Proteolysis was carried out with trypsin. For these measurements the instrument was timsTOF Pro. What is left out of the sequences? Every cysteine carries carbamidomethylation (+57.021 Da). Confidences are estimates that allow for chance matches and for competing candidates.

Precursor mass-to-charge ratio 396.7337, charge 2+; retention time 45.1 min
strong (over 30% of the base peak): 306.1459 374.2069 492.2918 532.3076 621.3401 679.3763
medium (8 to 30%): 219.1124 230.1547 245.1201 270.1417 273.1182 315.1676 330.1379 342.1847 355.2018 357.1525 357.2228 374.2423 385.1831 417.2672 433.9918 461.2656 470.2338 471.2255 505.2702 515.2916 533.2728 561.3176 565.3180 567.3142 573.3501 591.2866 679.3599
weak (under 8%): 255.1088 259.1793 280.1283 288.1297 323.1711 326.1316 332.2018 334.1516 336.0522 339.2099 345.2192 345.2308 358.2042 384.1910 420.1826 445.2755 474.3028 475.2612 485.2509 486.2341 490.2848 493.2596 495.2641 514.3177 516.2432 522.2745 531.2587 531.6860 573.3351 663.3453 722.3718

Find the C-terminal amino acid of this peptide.
It is lysine (K).

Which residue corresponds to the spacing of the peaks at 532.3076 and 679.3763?
The gap amounts to 147.0687; the matching residue is phenylalanine (F) at residue mass 147.0684.

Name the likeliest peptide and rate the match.
LFASNIK - 99%

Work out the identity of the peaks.
374.2423 [y3]; 461.2656 [y4]; 532.3076 [y5]; 679.3763 [y6]; 332.2018 [b3]; 533.2728 [b5]; 515.2916 [y5-NH3]; 516.2432 [b5-NH3]; 255.1088 [internal-ASN-H2O]; 273.1182 [internal-ASN]; 306.1459 [internal-FAS]; 315.1676 [internal-SNI]